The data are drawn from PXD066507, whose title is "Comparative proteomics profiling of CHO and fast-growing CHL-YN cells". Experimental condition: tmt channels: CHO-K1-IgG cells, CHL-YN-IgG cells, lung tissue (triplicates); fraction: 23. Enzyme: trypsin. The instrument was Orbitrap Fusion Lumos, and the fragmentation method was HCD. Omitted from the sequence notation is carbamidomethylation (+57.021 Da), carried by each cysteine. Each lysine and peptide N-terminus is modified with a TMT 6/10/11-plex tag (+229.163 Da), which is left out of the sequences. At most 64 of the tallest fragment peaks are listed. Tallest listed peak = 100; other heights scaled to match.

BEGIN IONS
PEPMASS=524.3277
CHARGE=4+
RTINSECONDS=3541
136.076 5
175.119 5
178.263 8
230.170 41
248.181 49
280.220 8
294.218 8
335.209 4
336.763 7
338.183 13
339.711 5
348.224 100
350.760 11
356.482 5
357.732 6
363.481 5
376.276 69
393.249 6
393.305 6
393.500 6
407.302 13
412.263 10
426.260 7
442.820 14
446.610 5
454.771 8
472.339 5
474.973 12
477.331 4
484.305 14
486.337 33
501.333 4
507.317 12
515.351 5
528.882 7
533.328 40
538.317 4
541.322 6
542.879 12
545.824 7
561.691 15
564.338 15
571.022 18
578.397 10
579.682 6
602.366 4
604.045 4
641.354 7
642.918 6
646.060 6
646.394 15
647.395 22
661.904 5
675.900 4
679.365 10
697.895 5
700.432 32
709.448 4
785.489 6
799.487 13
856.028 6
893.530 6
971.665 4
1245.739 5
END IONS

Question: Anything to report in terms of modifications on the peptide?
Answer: No.

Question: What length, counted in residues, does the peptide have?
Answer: A total of 12 residues.

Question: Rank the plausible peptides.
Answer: KLLASIAEDYRK
Chance of being right: 0.99

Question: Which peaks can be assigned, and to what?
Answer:
376.28 y1+
348.22 y3++
641.35 y9++
697.90 y10++
294.22 b1++
350.76 b2++
407.30 b3++
442.82 b4++
971.67 b5+
486.34 b5++
542.88 b6++
578.40 b7++
642.92 b8++
700.43 b9++
515.35 y2-NH3+
339.71 y3-NH3++
477.33 b5-H2O++
136.08 imm Y
230.17 cleaved tag

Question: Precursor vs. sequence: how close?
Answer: Calculation gives m/z 524.3277, hence an error of 0.0 ppm.

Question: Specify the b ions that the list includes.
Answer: b1, b2, b3, b4, b5, b6, b7, b8 and b9.

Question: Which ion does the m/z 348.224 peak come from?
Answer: The ion observed at m/z 348.224 is y3++. It represents the last 3 residues (YRK), charge 2+.